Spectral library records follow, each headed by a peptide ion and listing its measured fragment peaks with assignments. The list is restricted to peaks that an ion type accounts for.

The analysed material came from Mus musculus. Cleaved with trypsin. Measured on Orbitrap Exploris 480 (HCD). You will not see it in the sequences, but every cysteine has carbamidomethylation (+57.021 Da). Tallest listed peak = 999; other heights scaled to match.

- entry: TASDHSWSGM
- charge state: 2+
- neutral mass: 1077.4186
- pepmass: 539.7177
mz: 110.072 intensity: 217 assignment: imm. H
mz: 145.097 intensity: 976 assignment: a2
mz: 150.058 intensity: 999 assignment: y1
mz: 173.092 intensity: 467 assignment: b2
mz: 207.080 intensity: 610 assignment: y2
mz: 340.127 intensity: 101 assignment: internal SDH
mz: 512.209 intensity: 119 assignment: b5
mz: 581.235 intensity: 135 assignment: b6-H2O
mz: 599.242 intensity: 190 assignment: b6
mz: 767.308 intensity: 163 assignment: b7-H2O
mz: 854.342 intensity: 220 assignment: b8-H2O
mz: 872.353 intensity: 192 assignment: b8
mz: 906.339 intensity: 438 assignment: y8
mz: 911.357 intensity: 157 assignment: b9-H2O
mz: 929.377 intensity: 191 assignment: b9
mz: 977.382 intensity: 126 assignment: y9
//
ID confidence: near certain

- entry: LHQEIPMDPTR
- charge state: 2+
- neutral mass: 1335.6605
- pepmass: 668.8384
mz: 110.071 intensity: 166 assignment: imm. H
mz: 175.119 intensity: 144 assignment: y1
mz: 223.155 intensity: 204 assignment: a2
mz: 243.134 intensity: 62 assignment: internal EI
mz: 251.150 intensity: 917 assignment: b2
mz: 258.108 intensity: 72 assignment: internal QE
mz: 266.125 intensity: 68 assignment: internal HQ
mz: 356.194 intensity: 55 assignment: y3-NH3
mz: 373.220 intensity: 729 assignment: y3
mz: 379.208 intensity: 229 assignment: b3
mz: 395.165 intensity: 42 assignment: internal HQE
mz: 480.254 intensity: 39 assignment: a4
mz: 508.252 intensity: 328 assignment: b4
mz: 593.345 intensity: 91 assignment: a5
mz: 612.295 intensity: 431 assignment: y10++
mz: 621.335 intensity: 306 assignment: b5
mz: 716.340 intensity: 822 assignment: y6
mz: 829.424 intensity: 235 assignment: y7
mz: 958.467 intensity: 399 assignment: y8
mz: 964.459 intensity: 78 assignment: b8
mz: 1068.522 intensity: 64 assignment: y9-H2O
mz: 1069.502 intensity: 172 assignment: y9-NH3
mz: 1086.526 intensity: 999 assignment: y9
//
ID confidence: near certain

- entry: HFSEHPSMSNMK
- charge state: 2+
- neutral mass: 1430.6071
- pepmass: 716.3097
mz: 110.071 intensity: 999 assignment: imm. H
mz: 129.102 intensity: 307 assignment: y1-H2O
mz: 130.085 intensity: 133 assignment: y1-NH3
mz: 147.113 intensity: 256 assignment: y1
mz: 257.140 intensity: 319 assignment: a2
mz: 285.135 intensity: 440 assignment: b2
mz: 392.194 intensity: 64 assignment: y3
mz: 501.202 intensity: 120 assignment: b4
mz: 568.730 intensity: 65 assignment: b10-H2O++
mz: 577.734 intensity: 124 assignment: b10++
mz: 610.274 intensity: 152 assignment: y5
mz: 638.269 intensity: 201 assignment: b5
mz: 647.775 intensity: 136 assignment: y11++
mz: 707.316 intensity: 402 assignment: p-H2O++
mz: 794.352 intensity: 503 assignment: y7
mz: 913.401 intensity: 68 assignment: y8-H2O
mz: 931.403 intensity: 86 assignment: y8
mz: 1147.486 intensity: 410 assignment: y10
mz: 1294.556 intensity: 152 assignment: y11
//
ID confidence: near certain

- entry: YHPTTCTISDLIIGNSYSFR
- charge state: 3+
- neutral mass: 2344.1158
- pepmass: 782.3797
mz: 110.072 intensity: 32 assignment: imm. H
mz: 136.076 intensity: 33 assignment: imm. Y
mz: 171.111 intensity: 19 assignment: internal IG
mz: 175.119 intensity: 45 assignment: y1
mz: 199.181 intensity: 49 assignment: internal LI-CO
mz: 227.176 intensity: 29 assignment: internal LI
mz: 273.133 intensity: 22 assignment: a2
mz: 301.130 intensity: 137 assignment: b2
mz: 316.151 intensity: 48 assignment: internal ISD
mz: 322.189 intensity: 29 assignment: y2
mz: 409.221 intensity: 60 assignment: y3
mz: 422.177 intensity: 28 assignment: b7-H2O++
mz: 429.236 intensity: 24 assignment: internal ISDL
mz: 431.183 intensity: 38 assignment: b7++
mz: 472.236 intensity: 31 assignment: y8++
mz: 478.720 intensity: 80 assignment: b8-H2O++
mz: 487.723 intensity: 75 assignment: b8++
mz: 522.237 intensity: 21 assignment: b9-H2O++
mz: 531.240 intensity: 19 assignment: b9++
mz: 572.283 intensity: 77 assignment: y4
mz: 579.748 intensity: 114 assignment: b10-H2O++
mz: 588.754 intensity: 254 assignment: b10++
mz: 600.279 intensity: 20 assignment: b5
mz: 636.289 intensity: 24 assignment: b11-H2O++
mz: 645.295 intensity: 109 assignment: b11++
mz: 659.315 intensity: 77 assignment: y5
mz: 674.320 intensity: 21 assignment: internal PTTCTI
mz: 756.329 intensity: 25 assignment: y6-NH3
mz: 760.309 intensity: 38 assignment: b6
mz: 773.358 intensity: 223 assignment: y6
mz: 812.368 intensity: 27 assignment: y7-H2O
mz: 813.354 intensity: 90 assignment: y7-NH3
mz: 830.380 intensity: 999 assignment: y7
mz: 843.346 intensity: 72 assignment: b7-H2O
mz: 861.357 intensity: 141 assignment: b7
mz: 925.457 intensity: 21 assignment: y8-H2O
mz: 926.443 intensity: 73 assignment: y8-NH3
mz: 943.465 intensity: 796 assignment: y8
mz: 956.423 intensity: 30 assignment: b8-H2O
mz: 974.438 intensity: 89 assignment: b8
mz: 1056.548 intensity: 217 assignment: y9
mz: 1061.469 intensity: 28 assignment: b9
mz: 1158.489 intensity: 33 assignment: b10-H2O
mz: 1169.629 intensity: 29 assignment: y10
mz: 1176.502 intensity: 448 assignment: b10
mz: 1284.661 intensity: 23 assignment: y11
mz: 1289.586 intensity: 375 assignment: b11
mz: 1371.696 intensity: 57 assignment: y12
mz: 1402.671 intensity: 140 assignment: b12
//
ID confidence: near certain